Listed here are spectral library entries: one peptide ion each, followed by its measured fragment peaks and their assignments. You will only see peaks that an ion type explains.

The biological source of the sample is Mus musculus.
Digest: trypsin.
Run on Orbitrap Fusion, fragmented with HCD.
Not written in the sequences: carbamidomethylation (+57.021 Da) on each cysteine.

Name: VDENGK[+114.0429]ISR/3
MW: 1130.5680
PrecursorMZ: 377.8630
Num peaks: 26
102.055 5 immonium E
158.092 5 y1-NH3
175.119 27 y1
187.108 15 a2
215.103 13 b2
217.082 52 DE-CO internal
226.082 6 EN-H2O internal
244.094 3 EN internal
245.077 23 DE internal
245.123 9 y2-NH3
262.151 67 y2
300.167 3 GK[+114.0429] internal
309.190 6 y4++
329.188 3 y5-NH3++
337.701 5 y5++
357.228 6 y3-H2O
358.206 5 y3-NH3
359.122 3 DEN internal
375.235 100 y3
414.209 6 NGK[+114.0429] internal
416.142 4 DENG internal
617.374 25 y4
657.372 7 y5-NH3
674.396 44 y5
771.413 12 y6-NH3
788.439 29 y6
Certainty: 0.99

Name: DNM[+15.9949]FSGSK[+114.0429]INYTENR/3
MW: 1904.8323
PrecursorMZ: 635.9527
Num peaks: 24
120.080 4 immonium F
136.076 15 immonium Y
175.119 13 y1
230.077 16 b2
262.085 3 NM[+15.9949] internal
272.134 3 y2-NH3
289.162 16 y2
313.114 5 b3-CH4SO
360.085 4 b3-NH3
377.113 25 b3
387.198 4 GSK[+114.0429] internal
418.205 13 y3
474.231 5 SGSK[+114.0429] internal
501.242 3 y4-H2O
519.253 49 y4
576.295 3 y8++
619.815 3 y9++
682.316 53 y5
691.833 4 y11++
779.335 15 y6-NH3
796.359 100 y6
892.422 6 y7-NH3
909.442 41 y7
1295.630 4 y10
Certainty: 0.99

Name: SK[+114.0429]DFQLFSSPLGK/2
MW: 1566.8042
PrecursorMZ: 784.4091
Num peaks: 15
120.081 20 immonium F
129.102 61 y1-H2O
147.113 15 y1
204.135 46 y2
330.177 24 b2
391.158 16 DFQ internal
414.271 95 y4
445.203 32 b3
501.304 33 y5
588.337 58 y6
735.401 86 y7
848.489 73 y8
976.548 25 y9
1123.608 42 y10
1238.638 100 y11
Certainty: 0.99